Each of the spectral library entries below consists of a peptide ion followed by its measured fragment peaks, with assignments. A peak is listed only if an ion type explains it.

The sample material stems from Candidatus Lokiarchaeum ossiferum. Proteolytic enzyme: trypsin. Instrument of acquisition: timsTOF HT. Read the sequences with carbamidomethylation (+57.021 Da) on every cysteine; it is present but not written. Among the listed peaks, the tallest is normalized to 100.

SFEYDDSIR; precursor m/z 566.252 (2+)
-----
207.111,17 a2
346.136,3 b3-H2O
364.152,3 b3
375.234,11 y3
490.259,4 y4
557.243,4 parent-H2O++
587.283,3 y5-H2O
605.289,27 y5
768.350,61 y6
879.387,15 y7-H2O
897.394,100 y7
-----
Conf.: 0.99

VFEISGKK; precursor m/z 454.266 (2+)
-----
219.149,11 a2
247.146,2 b2
322.190,2 y6-H2O++
332.226,2 y3
348.188,3 a3
376.186,5 b3
404.730,6 y7++
419.259,24 y4
514.338,1 y5-H2O
532.345,45 y5
643.377,22 y6-H2O
661.388,100 y6
790.449,4 y7-H2O
808.456,73 y7
-----
Conf.: 0.99